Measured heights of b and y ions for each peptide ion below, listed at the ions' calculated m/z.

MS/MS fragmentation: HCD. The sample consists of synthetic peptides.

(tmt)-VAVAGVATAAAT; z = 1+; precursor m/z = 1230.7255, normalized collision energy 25
329.239:160 b1;
400.276:200 b2;
499.344:480 b3;
570.381:509 b4;
627.403:310 b5;
726.471:959 b6;
732.389:30 y9;
797.508:789 b7;
831.457:10 y10;
898.556:629 b8;
902.494:20 y11;
969.593:589 b9;
1040.630:999 b10;
1111.667:919 b11

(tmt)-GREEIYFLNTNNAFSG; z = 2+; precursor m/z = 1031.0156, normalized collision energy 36
163.071:100 y2;
287.192:10 b1;
310.140:80 y3;
443.293:90 b2;
495.220:20 y5;
572.335:70 b3;
619.343:390 b8^2;
676.364:619 b9^2;
701.378:310 b4;
726.888:310 b10^2;
783.909:699 b11^2;
814.462:180 b5;
840.931:999 b12^2;
876.449:310 b13^2;
949.984:30 b14^2;
977.525:230 b6;
1124.594:260 b7;
1237.678:170 b8;
1351.721:180 b9;
1452.768:30 b10;
1566.811:40 b11;
1680.854:30 b12

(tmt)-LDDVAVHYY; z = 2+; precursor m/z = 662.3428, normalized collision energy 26
343.254:10 b1;
345.145:90 y2;
458.281:30 b2;
482.203:220 y3;
490.274:999 b7^2;
571.806:370 b8^2;
573.308:110 b3;
672.377:50 b4;
743.414:210 b5;
751.377:20 y6;
842.482:529 b6;
979.541:50 b7

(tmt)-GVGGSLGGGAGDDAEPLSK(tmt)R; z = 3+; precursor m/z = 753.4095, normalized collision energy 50
175.119:519 y1;
287.192:629 b1;
310.208:20 y3^2;
386.260:310 b2;
415.276:240 y5^2;
443.282:280 b3;
500.303:430 b4;
532.377:40 y2;
572.830:20 y8^2;
587.335:999 b5;
619.409:60 y3;
700.419:200 b6;
732.493:40 y4;
757.441:210 b7;
814.462:200 b8;
829.546:280 y5;
871.484:220 b9;
942.521:40 b10;
958.588:20 y6;
999.542:20 b11;
1029.625:100 y7;
1114.569:40 b12;
1144.652:40 y8;
1229.596:80 b13;
1316.701:20 y10

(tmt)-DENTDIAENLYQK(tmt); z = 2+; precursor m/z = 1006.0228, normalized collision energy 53
345.197:999 b1;
376.276:190 y1;
474.240:390 b2;
504.334:60 y2;
588.283:220 b3;
667.398:30 y3;
689.330:90 b4;
804.357:859 b5;
917.441:80 b6;
988.478:40 b7;
1117.521:20 b8

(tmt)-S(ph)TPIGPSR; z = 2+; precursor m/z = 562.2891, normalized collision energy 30
175.119:490 y1;
359.204:190 y3;
397.169:789 b1;
416.225:460 y4;
498.216:290 b2;
626.362:999 y6;
708.353:529 b4;
727.410:839 y7;
765.375:240 b5

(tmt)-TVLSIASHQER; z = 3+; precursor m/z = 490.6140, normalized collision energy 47
175.119:470 y1;
285.143:130 y4^2;
304.162:120 y2;
328.659:30 y5^2;
331.218:699 b1;
430.286:999 b2;
432.220:250 y3;
543.370:659 b3;
569.279:130 y4;
630.402:549 b4;
656.311:180 y5;
727.348:190 y6;
743.486:40 b5;
814.524:20 b6;
840.432:20 y7;
927.464:20 y8

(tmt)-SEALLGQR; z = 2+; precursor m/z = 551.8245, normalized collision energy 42
175.119:599 y1;
303.178:50 y2;
317.202:130 b1;
360.199:130 y3;
446.245:380 b2;
473.283:120 y4;
517.282:869 b3;
586.367:90 y5;
630.366:999 b4;
657.404:270 y6;
743.450:220 b5;
786.447:90 y7;
800.472:180 b6

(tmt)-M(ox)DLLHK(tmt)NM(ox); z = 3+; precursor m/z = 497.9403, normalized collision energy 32
166.053:250 y1;
280.096:230 y2;
387.710:549 y4^2;
428.233:999 b5^2;
444.252:90 y5^2;
492.233:649 b2;
500.794:250 y6^2;
558.308:80 y7^2;
605.317:769 b3;
606.862:200 b6^2;
637.354:829 y3;
718.401:999 b4;
774.413:350 y4;
855.460:60 b5

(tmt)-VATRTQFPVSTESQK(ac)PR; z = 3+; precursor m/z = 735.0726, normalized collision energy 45
175.119:999 y1;
272.172:769 y2;
329.239:789 b1;
400.276:739 b2;
442.277:280 y3;
443.769:220 b6^2;
501.323:440 b3;
517.303:270 b7^2;
565.830:200 b8^2;
570.336:70 y4;
657.368:440 y5;
758.472:190 b5;
786.410:200 y6;
887.458:130 y7;
974.490:340 y8;
1073.559:290 y9;
1170.611:490 y10;
1317.680:110 y11

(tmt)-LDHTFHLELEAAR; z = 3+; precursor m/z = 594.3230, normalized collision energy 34
175.119:250 y1;
246.156:30 y2;
298.174:250 b3^2;
317.193:240 y3;
343.254:50 b1;
348.698:340 b4^2;
422.232:80 b5^2;
446.236:180 y4;
458.281:649 b2;
469.756:639 y8^2;
490.761:599 b6^2;
543.291:90 y9^2;
547.303:170 b7^2;
559.320:440 y5;
593.814:60 y10^2;
595.340:549 b3;
611.825:290 b8^2;
662.344:90 y11^2;
688.362:929 y6;
696.388:320 b4;
719.857:20 y12^2;
732.888:100 b10^2;
768.406:50 b11^2;
801.446:999 y7;
803.925:40 b12^2;
843.456:470 b5;
938.505:330 y8;
980.515:20 b6;
1085.574:110 y9;
1186.621:30 y10

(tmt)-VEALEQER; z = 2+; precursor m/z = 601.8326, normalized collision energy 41
175.119:909 y1;
304.162:100 y2;
329.239:330 b1;
432.220:410 y3;
458.281:549 b2;
529.318:999 b3;
561.263:80 y4;
642.402:709 b4;
674.347:90 y5;
745.384:390 y6;
771.445:589 b5;
874.427:390 y7;
899.504:160 b6